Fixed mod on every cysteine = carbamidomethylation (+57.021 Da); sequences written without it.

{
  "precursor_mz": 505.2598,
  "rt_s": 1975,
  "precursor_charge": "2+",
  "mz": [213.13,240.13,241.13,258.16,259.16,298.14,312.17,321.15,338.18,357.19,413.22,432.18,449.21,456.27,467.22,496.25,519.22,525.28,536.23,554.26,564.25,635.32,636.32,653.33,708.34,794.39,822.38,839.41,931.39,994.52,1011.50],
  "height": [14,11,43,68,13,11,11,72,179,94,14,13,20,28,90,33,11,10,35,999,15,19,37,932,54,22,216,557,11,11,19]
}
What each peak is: {"338.18": "y2 +YR", "467.22": "y3 +E", "554.26": "y4 +S", "653.33": "y5 +V", "839.41": "y6 +W", "357.19": "b3 +GLW", "456.27": "b4 +V", "321.15": "y2-NH3", "449.21": "y3-H2O", "635.32": "y5-H2O", "822.38": "y6-NH3", "525.28": "b5-H2O", "496.25": "precursor-H2O++"}
Peptide: GLWVSEYR (0.99)
Chemical formula: C47H68N12O13; Calculated monoisotopic mass: 1008.5029 Da; Precursor mass error: +2.1 ppm; Share of listed intensity explained: 89%; Backbone bonds with an ion: 5 of 7; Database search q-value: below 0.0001; From protein: Uncharacterized protein (SAMN05444388_11124, A0A1M5T826); Location: 241-248; Taxon: Flavobacterium johnsoniae; Precursor neutral mass: 1008.505 Da; Residues whose order the peaks leave open: G1-L2, Y7-R8

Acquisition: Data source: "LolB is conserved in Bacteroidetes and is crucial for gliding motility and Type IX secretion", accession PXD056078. Species of origin: Flavobacterium johnsoniae. Peptides were generated by digestion with trypsin. The peptides were measured on timsTOF Pro.